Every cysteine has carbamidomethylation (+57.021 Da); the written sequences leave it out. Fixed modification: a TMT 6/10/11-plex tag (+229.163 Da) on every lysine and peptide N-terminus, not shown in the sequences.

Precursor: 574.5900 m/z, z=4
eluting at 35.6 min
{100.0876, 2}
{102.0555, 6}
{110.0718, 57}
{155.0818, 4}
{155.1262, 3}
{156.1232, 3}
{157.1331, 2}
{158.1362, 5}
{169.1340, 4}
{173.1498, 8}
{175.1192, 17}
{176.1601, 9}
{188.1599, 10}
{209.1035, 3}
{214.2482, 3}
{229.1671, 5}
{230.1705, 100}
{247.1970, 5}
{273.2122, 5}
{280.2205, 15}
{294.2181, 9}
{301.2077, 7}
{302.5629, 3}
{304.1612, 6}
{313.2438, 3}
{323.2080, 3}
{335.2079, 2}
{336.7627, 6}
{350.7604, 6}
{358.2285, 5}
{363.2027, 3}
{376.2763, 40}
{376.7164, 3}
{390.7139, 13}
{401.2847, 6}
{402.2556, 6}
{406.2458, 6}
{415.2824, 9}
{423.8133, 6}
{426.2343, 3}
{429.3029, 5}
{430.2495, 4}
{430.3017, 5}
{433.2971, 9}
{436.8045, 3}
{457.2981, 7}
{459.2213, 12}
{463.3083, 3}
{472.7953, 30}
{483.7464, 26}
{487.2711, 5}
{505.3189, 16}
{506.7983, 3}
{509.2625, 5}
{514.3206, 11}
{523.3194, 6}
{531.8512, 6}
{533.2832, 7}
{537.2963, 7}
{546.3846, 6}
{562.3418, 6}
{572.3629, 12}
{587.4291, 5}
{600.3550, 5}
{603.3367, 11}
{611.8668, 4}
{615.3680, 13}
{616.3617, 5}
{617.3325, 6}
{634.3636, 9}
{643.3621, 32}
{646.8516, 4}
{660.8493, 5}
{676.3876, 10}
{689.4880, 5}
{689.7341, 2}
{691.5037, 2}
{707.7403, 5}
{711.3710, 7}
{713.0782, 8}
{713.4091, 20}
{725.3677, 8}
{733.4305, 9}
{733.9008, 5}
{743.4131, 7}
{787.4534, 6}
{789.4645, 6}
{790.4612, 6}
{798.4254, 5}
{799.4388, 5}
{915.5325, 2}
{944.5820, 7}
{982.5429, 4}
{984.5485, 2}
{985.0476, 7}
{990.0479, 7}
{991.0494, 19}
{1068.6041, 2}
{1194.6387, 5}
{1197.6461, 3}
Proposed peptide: KLEDECSELKK
Match confidence: fairly high
PTMs: only the fixed ones
Theoretical neutral mass: 2294.3327 Da
Peak identities: {"immonium E": 102.0555, "tag ion": 230.1705, "b1 2+": 294.2181, "b2 2+": 350.7604, "y1": 376.2763, "b3 2+": 415.2824, "y3 2+": 423.8133, "b4 2+": 472.7953, "y5 2+": 531.8512, "b1": 587.4291, "y6 2+": 611.8668, "b6 2+": 617.3325, "b7 2+": 660.8493, "y7 2+": 676.3876, "b8 2+": 725.3677, "y8 2+": 733.9008, "y9 2+": 798.4254, "b4": 944.5820}

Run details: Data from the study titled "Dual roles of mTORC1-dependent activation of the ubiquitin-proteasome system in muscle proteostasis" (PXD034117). Biological source: Mus musculus. Conditions of this sample: material: skeletal muscle. The peptides result from digestion with trypsin. Spectra from Q Exactive HF.